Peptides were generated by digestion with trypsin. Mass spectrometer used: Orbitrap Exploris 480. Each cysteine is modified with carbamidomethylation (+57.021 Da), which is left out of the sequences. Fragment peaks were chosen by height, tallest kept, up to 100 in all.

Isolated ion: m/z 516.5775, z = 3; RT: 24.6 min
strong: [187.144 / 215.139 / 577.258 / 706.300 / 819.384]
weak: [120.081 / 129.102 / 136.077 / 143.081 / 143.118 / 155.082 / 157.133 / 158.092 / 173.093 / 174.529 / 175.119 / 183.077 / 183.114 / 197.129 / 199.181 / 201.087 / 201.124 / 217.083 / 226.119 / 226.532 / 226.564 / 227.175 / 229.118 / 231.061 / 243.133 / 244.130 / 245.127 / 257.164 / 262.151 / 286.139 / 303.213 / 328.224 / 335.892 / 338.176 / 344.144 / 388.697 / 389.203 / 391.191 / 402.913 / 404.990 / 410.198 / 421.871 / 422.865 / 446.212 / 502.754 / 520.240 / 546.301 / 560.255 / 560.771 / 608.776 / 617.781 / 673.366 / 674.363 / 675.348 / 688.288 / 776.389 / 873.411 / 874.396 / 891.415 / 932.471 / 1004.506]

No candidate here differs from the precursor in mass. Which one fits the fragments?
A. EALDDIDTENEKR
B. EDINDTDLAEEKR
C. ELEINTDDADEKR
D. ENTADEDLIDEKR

A
Matched b and y fragment ions: 13 for A, 3 for B, 3 for C and 2 for D.

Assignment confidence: 99%
Explained peaks: [(158.09, "y1-NH3"), (173.09, "a2"), (175.12, "y1"), (183.08, "b2-H2O"), (201.09, "b2"), (303.21, "y2"), (338.18, "y5^2"), (344.14, "int. LDD"), (388.70, "y6^2"), (446.21, "y7^2"), (502.75, "y8^2"), (546.30, "y4"), (608.78, "y10-H2O^2"), (617.78, "y10^2"), (675.35, "y5"), (776.39, "y6"), (873.41, "y7-H2O"), (874.40, "y7-NH3"), (891.42, "y7"), (1004.51, "y8")]
Probably co-isolated: TLLEGEESR, 2+, precursor 517.26. Ions: b2 215.14, y2 262.15, b3 328.22, y3 391.19, y4 520.24, y5 577.26, y6 706.30, y7 819.38, y8 932.47